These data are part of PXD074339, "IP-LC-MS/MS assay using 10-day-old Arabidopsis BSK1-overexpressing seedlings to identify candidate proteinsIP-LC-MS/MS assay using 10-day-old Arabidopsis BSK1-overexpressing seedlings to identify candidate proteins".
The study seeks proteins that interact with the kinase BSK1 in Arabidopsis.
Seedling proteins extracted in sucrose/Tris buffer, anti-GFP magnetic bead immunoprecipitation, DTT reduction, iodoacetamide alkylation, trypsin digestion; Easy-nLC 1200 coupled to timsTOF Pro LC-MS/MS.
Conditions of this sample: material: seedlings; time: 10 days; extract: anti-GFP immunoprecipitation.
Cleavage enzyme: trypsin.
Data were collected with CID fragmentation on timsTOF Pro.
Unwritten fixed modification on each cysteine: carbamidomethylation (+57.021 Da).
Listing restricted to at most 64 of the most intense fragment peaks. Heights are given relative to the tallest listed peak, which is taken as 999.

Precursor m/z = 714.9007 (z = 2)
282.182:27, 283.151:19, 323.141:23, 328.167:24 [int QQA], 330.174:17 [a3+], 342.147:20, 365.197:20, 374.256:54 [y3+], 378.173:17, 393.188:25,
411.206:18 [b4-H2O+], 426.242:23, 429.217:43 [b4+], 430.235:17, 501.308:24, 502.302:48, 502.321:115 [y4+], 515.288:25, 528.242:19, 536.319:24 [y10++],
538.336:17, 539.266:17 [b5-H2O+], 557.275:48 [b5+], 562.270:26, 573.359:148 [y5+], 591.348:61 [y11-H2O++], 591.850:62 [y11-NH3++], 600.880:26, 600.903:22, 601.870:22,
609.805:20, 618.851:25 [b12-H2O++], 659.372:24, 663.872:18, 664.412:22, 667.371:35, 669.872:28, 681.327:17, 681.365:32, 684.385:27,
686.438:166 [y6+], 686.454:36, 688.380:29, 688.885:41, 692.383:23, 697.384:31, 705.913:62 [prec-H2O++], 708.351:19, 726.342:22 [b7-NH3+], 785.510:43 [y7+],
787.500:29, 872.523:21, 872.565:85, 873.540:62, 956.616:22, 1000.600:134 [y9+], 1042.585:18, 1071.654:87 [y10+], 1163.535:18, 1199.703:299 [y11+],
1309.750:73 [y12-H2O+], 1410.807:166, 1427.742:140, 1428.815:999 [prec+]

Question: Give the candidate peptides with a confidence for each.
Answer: {"TQQAQSVIAQAKR": "99%"}

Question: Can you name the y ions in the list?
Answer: y3, y4, y5, y6, y7, y9, y10 and y11.